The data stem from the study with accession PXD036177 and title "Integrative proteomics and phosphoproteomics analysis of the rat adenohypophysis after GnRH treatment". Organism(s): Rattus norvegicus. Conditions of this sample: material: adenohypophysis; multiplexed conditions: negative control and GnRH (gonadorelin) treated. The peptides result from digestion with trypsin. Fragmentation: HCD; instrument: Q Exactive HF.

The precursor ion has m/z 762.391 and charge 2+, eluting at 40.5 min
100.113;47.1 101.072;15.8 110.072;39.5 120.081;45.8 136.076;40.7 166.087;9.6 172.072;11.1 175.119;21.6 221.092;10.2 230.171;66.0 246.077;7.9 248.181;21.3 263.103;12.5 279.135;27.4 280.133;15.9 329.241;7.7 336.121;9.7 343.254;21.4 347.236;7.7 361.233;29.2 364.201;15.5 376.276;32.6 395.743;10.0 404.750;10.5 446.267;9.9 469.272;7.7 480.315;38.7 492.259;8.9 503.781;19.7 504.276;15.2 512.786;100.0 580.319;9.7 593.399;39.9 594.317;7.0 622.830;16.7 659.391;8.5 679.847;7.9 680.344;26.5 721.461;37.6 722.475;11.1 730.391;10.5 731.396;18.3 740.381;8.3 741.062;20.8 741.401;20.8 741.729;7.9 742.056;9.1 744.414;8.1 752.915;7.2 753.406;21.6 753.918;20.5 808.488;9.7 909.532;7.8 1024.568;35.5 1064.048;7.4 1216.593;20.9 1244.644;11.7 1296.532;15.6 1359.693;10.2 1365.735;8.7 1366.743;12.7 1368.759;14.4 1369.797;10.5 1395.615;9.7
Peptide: (+229.16)-LHLQSTDYGNF
P(correct): 99%
Lower-ranked matches: none close
Modified residues: a TMT 6/10/11-plex tag on the N-terminus; Theoretical neutral mass: 1522.7619 Da; Share of listed intensity explained: 55%; Protein match: ATPase H+ transporting V0 subunit D1 (Atp6v0d1, F7FFW7); Residues: 109-119; Observed mass: 1522.767 Da; Order not shown by the fragments: none
Annotation:
100.113;47.1[n/a] 101.072;15.8[immonium Q] 110.072;39.5[immonium H] 120.081;45.8[immonium F] 136.076;40.7[immonium Y] 166.087;9.6[y1] 172.072;11.1[int. GN] 175.119;21.6[n/a] 221.092;10.2[int. YG] 230.171;66.0[tag ion] 246.077;7.9[n/a] 248.181;21.3[n/a] 263.103;12.5[y2-NH3] 279.135;27.4[n/a] 280.133;15.9[y2] 329.241;7.7[n/a] 336.121;9.7[int. DYG] 343.254;21.4[b1] 347.236;7.7[n/a] 361.233;29.2[n/a] 364.201;15.5[n/a] 376.276;32.6[n/a] 395.743;10.0[b5-H2O(2+)] 404.750;10.5[b5(2+)] 446.267;9.9[b6-H2O(2+)] 469.272;7.7[n/a] 480.315;38.7[b2] 492.259;8.9[n/a] 503.781;19.7[b7-H2O(2+)] 504.276;15.2[b7-NH3(2+)] 512.786;100.0[b7(2+)] 580.319;9.7[n/a] 593.399;39.9[b3] 594.317;7.0[b8(2+)] 622.830;16.7[b9(2+)] 659.391;8.5[n/a] 679.847;7.9[b10(2+)] 680.344;26.5[n/a] 721.461;37.6[b4] 722.475;11.1[n/a] 730.391;10.5[n/a] 731.396;18.3[n/a] 740.381;8.3[n/a] 741.062;20.8[n/a] 741.401;20.8[n/a] 741.729;7.9[n/a] 742.056;9.1[n/a] 744.414;8.1[n/a] 752.915;7.2[n/a] 753.406;21.6[n/a] 753.918;20.5[n/a] 808.488;9.7[b5] 909.532;7.8[b6] 1024.568;35.5[b7] 1064.048;7.4[n/a] 1216.593;20.9[n/a] 1244.644;11.7[b9] 1296.532;15.6[n/a] 1359.693;10.2[n/a] 1365.735;8.7[n/a] 1366.743;12.7[n/a] 1368.759;14.4[n/a] 1369.797;10.5[n/a] 1395.615;9.7[n/a]